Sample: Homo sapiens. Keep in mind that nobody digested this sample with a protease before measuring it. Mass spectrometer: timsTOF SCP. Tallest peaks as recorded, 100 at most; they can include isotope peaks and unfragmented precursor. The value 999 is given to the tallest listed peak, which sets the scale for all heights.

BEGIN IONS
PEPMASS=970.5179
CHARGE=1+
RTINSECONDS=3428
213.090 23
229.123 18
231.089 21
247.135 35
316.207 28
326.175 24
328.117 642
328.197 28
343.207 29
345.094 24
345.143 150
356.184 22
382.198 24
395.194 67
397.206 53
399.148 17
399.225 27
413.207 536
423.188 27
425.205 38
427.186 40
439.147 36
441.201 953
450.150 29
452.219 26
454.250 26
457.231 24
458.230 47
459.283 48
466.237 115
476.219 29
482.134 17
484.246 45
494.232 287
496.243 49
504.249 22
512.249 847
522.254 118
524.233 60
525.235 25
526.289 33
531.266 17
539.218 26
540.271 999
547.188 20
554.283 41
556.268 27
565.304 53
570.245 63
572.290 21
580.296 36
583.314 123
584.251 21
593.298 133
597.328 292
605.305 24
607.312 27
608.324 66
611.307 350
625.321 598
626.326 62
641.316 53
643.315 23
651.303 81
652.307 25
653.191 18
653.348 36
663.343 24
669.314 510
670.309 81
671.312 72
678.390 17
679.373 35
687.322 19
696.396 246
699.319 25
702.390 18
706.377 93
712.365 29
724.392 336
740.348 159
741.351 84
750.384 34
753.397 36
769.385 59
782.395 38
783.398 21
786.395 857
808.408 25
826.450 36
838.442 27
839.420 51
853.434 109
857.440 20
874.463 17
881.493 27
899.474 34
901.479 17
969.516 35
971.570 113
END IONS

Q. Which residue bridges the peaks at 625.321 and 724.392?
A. With a residue mass of 99.068, valine (V) matches the gap of 99.071.

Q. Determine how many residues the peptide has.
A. Its length is 9 residues.

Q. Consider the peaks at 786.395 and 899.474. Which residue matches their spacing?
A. The separation is 113.079, consistent with leucine or isoleucine (L/I) at residue mass 113.084.

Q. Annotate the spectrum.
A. 229.123 = y2-H2O+, 326.175 = int(LPD), 328.117 = int(PDD), 397.206 = b4+, 441.201 = int(LPDD), 457.231 = int(DLVE), 459.283 = y4+, 494.232 = b5-H2O+, 540.271 = int(PDDLV), 597.328 = a6+, 607.312 = b6-H2O+, 625.321 = b6+, 626.326 = b6+ isotope, 669.314 = int(PDDLVE), 670.309 = int(PDDLVE) isotope, 671.312 = int(PDDLVE) 2nd isotope, 696.396 = a7+, 706.377 = b7-H2O+, 724.392 = b7+, 786.395 = y7+, 853.434 = b8+, 899.474 = y8+

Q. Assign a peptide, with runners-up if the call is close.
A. ALPDDLVEV
Probability correct: 99%

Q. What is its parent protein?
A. Plastin-1 (PLS1, Q14651), residues 600 to 608.

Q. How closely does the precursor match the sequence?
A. Calculation gives m/z 970.5092, hence an error of +9.0 ppm.

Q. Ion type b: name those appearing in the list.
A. b4, b6, b7 and b8.

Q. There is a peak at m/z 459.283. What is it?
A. The annotation at m/z 459.283 is y4+, which stands for the last 4 residues (LVEV), charge 1+.